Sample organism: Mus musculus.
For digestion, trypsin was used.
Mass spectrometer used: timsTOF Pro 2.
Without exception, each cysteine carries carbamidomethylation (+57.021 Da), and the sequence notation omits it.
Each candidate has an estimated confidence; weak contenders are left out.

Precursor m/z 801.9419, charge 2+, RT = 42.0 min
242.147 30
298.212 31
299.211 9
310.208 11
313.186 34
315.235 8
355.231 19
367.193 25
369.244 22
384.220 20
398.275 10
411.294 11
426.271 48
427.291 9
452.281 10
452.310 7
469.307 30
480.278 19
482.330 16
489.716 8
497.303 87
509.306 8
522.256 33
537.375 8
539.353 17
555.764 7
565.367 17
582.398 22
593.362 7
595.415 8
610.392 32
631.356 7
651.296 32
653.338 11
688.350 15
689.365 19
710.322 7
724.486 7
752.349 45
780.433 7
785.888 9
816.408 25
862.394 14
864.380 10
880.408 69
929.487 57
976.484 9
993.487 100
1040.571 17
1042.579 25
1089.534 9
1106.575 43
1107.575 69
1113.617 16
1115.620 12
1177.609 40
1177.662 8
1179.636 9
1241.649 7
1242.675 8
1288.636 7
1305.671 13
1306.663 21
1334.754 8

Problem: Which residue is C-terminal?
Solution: Lysine (K).

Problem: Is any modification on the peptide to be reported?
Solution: Yes, it is modified: oxidation on M12.

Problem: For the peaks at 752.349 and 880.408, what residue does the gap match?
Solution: The two peaks differ by 128.059; this matches glutamine (Q), residue mass 128.059.

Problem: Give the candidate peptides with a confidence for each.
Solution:
#1 ALLQAILQTEDM[+15.9949]LK: secure

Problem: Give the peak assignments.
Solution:
ion	m/z
b3	298.212
internal LQA	313.186
internal LLQ	355.231
a4	398.275
b4	426.271
b5-NH3	480.278
b5	497.303
y4	522.256
a6	582.398
b6-NH3	593.362
b6	610.392
y5	651.296
y11²⁺	653.338
y6-CH4SO	688.350
y6	752.349
y7-CH4SO	816.408
y7-H2O	862.394
y7	880.408
y8-CH4SO	929.487
y8	993.487
y9-CH4SO	1042.579
y9	1106.575
y10-CH4SO	1113.617
y10	1177.609
y11-NH3	1288.636
y11	1305.671

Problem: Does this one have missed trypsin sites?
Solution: Zero missed sites.